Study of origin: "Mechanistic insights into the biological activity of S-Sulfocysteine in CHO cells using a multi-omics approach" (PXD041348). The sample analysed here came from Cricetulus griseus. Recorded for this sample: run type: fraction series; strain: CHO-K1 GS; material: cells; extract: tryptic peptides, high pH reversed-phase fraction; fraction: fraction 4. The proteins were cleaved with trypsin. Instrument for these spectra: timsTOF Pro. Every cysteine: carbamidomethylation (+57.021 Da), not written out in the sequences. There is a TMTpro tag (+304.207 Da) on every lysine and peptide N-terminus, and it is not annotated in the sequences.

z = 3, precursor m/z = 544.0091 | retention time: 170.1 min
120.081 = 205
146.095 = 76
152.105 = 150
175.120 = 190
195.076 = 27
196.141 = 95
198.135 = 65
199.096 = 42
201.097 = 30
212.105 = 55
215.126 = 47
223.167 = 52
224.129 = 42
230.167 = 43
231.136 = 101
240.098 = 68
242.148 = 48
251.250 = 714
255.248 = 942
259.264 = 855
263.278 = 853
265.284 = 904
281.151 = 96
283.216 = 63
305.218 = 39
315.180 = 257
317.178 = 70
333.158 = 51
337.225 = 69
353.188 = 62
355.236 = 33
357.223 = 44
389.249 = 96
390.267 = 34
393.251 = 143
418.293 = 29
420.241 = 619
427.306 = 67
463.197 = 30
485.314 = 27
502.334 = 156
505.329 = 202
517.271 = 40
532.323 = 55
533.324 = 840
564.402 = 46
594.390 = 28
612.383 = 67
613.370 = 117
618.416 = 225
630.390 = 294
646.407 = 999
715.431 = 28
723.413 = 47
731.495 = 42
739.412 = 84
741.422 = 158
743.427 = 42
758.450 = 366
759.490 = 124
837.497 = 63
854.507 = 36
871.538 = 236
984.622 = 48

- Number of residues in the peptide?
  11 amino acid residues.

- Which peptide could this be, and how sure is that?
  {"DLLILQQLLTR": 0.99}

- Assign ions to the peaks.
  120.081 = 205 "?"
146.095 = 76 "?"
152.105 = 150 "?"
175.120 = 190 "y1"
195.076 = 27 "?"
196.141 = 95 "?"
198.135 = 65 "?"
199.096 = 42 "?"
201.097 = 30 "?"
212.105 = 55 "?"
215.126 = 47 "?"
223.167 = 52 "?"
224.129 = 42 "?"
230.167 = 43 "?"
231.136 = 101 "?"
240.098 = 68 "?"
242.148 = 48 "internal LQ"
251.250 = 714 "?"
255.248 = 942 "?"
259.264 = 855 "?"
263.278 = 853 "?"
265.284 = 904 "?"
281.151 = 96 "?"
283.216 = 63 "?"
305.218 = 39 "?"
315.180 = 257 "?"
317.178 = 70 "?"
333.158 = 51 "?"
337.225 = 69 "?"
353.188 = 62 "?"
355.236 = 33 "internal ILQ"
357.223 = 44 "?"
389.249 = 96 "y3"
390.267 = 34 "?"
393.251 = 143 "?"
418.293 = 29 "?"
420.241 = 619 "b1"
427.306 = 67 "?"
463.197 = 30 "?"
485.314 = 27 "?"
502.334 = 156 "y4"
505.329 = 202 "a2"
517.271 = 40 "?"
532.323 = 55 "?"
533.324 = 840 "b2"
564.402 = 46 "?"
594.390 = 28 "?"
612.383 = 67 "y5-H2O"
613.370 = 117 "y5-NH3"
618.416 = 225 "a3"
630.390 = 294 "y5"
646.407 = 999 "b3"
715.431 = 28 "?"
723.413 = 47 "?"
731.495 = 42 "a4"
739.412 = 84 "?"
741.422 = 158 "y6-NH3"
743.427 = 42 "?"
758.450 = 366 "y6"
759.490 = 124 "b4"
837.497 = 63 "?"
854.507 = 36 "y7-NH3"
871.538 = 236 "y7"
984.622 = 48 "y8"